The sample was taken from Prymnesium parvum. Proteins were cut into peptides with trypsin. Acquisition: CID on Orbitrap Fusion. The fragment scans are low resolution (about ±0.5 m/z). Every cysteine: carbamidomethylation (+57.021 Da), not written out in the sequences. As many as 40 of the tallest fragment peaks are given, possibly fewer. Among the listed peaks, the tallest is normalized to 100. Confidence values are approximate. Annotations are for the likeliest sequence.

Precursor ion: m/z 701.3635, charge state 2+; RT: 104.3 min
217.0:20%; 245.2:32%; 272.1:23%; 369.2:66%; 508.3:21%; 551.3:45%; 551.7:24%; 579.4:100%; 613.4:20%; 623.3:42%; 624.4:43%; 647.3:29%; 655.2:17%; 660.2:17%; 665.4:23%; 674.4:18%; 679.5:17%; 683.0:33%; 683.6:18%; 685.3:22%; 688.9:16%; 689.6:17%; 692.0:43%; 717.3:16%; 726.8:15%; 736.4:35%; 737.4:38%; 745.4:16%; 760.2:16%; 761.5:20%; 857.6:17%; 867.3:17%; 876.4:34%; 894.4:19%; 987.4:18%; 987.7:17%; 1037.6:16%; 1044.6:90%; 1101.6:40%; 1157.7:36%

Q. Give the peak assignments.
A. 508.3: y4+, 987.4: y9+, 1044.6: y10+ +G, 1157.7: y11+ +I, 579.4: y11++, 245.2: b2+ +MI, 894.4: b9+, 876.4: b9-H2O+

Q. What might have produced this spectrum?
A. MIIGGGM(ox)AFTFLK, near certain